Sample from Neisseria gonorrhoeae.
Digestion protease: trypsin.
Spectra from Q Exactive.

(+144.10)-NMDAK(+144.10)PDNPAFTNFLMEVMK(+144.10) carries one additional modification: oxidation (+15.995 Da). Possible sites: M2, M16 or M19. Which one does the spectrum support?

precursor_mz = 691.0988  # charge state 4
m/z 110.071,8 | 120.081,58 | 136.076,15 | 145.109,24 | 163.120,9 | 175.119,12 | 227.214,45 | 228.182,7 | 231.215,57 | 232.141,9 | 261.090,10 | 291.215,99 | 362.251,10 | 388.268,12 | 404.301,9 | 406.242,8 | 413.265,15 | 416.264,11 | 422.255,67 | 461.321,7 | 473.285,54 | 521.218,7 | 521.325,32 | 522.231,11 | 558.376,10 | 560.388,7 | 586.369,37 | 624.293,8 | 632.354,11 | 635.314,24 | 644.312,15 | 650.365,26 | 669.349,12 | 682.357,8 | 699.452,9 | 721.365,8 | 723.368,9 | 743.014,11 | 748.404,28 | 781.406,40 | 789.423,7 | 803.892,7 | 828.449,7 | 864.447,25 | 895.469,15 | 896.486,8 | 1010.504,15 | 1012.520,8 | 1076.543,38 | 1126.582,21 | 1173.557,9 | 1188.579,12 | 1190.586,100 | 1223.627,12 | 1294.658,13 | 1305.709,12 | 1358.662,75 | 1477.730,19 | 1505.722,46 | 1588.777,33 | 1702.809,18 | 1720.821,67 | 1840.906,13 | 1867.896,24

M2, not M16, is consistent with b8 at 1190.586, b10 at 1358.662 and b13 at 1720.821. Fits M2, not M19: b8 at 1190.586, b10 at 1358.662 and b13 at 1720.821. Site: M2. Peptide: (+144.10)-NM(+15.99)DAK(+144.10)PDNPAFTNFLMEVMK(+144.10).

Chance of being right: 99%
Ion assignments: [(120.081, "immonium F"), (145.109, "intact tag"), (261.090, "int. ME"), (291.215, "y1"), (422.255, "y2"), (521.218, "b3"), (521.325, "y3"), (632.354, "y4-H2O"), (635.314, "b9-H2O(2+)"), (644.312, "b9(2+)"), (650.365, "y4"), (781.406, "y5"), (803.892, "b12(2+)"), (864.447, "b5"), (1076.543, "b7"), (1173.557, "b8-NH3"), (1190.586, "b8"), (1223.627, "b9-CH4SO"), (1294.658, "b10-CH4SO"), (1358.662, "b10"), (1477.730, "a11"), (1505.722, "b11"), (1588.777, "b12-H2O"), (1702.809, "b13-H2O"), (1720.821, "b13"), (1867.896, "b14")]